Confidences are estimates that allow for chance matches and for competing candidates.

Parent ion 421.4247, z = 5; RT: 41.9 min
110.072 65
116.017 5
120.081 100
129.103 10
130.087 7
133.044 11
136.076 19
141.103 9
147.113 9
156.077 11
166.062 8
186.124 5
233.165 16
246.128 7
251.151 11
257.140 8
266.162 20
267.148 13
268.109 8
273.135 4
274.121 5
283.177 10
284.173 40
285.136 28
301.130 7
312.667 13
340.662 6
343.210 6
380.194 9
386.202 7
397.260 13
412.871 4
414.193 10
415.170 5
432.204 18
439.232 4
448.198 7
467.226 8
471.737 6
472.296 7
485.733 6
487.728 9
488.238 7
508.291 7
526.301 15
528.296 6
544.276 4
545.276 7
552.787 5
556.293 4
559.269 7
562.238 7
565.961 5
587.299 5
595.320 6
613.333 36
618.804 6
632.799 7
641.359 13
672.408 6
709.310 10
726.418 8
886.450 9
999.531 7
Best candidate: LFFHYNPK(+57.02)LC(+57.02)LSEIHK (0.50); or (+57.02)-LFFHYNPKLC(+57.02)LSEIHK (0.20)
These differ only in where the modification sits.
Identified fragments, assuming the first:
110.072 65 immonium H
116.017 5 ?
120.081 100 immonium F
129.103 10 y1-H2O
130.087 7 y1-NH3
133.044 11 immonium C(cam)
136.076 19 immonium Y
141.103 9 ?
147.113 9 y1
156.077 11 ?
166.062 8 ?
186.124 5 ?
233.165 16 a2
246.128 7 internal LC(+57.02)-CO
251.151 11 internal IH
257.140 8 internal FH-CO
266.162 20 y2-H2O
267.148 13 y2-NH3
268.109 8 ?
273.135 4 internal HY-CO
274.121 5 internal LC(+57.02)
283.177 10 internal PK(+57.02)
284.173 40 y2
285.136 28 internal FH
301.130 7 internal HY
312.667 13 ?
340.662 6 ?
343.210 6 ?
380.194 9 internal EIH
386.202 7 ?
397.260 13 y3
412.871 4 ?
414.193 10 ?
415.170 5 ?
432.204 18 internal FFH
439.232 4 ?
448.198 7 internal FHY
467.226 8 internal SEIH
471.737 6 ?
472.296 7 ?
485.733 6 ?
487.728 9 ?
488.238 7 ?
508.291 7 y4-H2O
526.301 15 y4
528.296 6 ?
544.276 4 b8-NH3²⁺
545.276 7 ?
552.787 5 b8²⁺
556.293 4 internal PK(+57.02)LC(+57.02)
559.269 7 ?
562.238 7 ?
565.961 5 y13³⁺
587.299 5 ?
595.320 6 y5-H2O
613.333 36 y5
618.804 6 ?
632.799 7 ?
641.359 13 y10²⁺
672.408 6 ?
709.310 10 ?
726.418 8 y6
886.450 9 y7
999.531 7 y8

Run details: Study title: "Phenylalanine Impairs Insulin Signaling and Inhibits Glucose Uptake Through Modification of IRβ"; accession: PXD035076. The sample was taken from Homo sapiens. The protease used was trypsin. Instrument: Orbitrap Fusion Lumos, HCD.